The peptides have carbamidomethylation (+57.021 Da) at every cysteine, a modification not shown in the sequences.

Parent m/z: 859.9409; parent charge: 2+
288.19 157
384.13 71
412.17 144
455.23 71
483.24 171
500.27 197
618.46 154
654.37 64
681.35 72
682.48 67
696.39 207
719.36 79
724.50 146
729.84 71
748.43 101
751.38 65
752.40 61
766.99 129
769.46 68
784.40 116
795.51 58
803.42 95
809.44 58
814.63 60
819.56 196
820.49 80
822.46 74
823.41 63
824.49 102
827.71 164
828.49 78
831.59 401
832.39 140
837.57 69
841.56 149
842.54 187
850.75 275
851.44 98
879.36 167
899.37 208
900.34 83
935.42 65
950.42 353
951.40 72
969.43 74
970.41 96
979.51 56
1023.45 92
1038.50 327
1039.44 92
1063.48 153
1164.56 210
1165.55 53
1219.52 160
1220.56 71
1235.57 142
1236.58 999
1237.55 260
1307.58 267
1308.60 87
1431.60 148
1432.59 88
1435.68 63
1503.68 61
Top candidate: WPSLATLACTPISSSK
P(correct): 99%
Calculated mass: 1717.8709 Da | Matched intensity: 23% | Bonds covered: 8 of 15 | Order not shown by the fragments: S3-L4, T10-K16
Ion assignments:
- y12++ or y6, 618.46
- y7, 719.36
- b7-H2O, 751.38
- y15++, 766.99
- b7, 769.46
- b8-H2O, 822.46
- parent-H2O++, 850.75
- y8, 879.36
- y9, 950.42
- y9 isotope, 951.40
- y10, 1063.48
- y11, 1164.56
- y11 isotope, 1165.55
- y12, 1235.57
- y14, 1435.68

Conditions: Recorded for this sample: run type: standard; material: synthetic tryptic peptide pool. Run on Orbitrap Fusion ETD, fragmented with CID. Expect fragment mass errors of up to 0.5 m/z. The sample consists of synthetic peptides.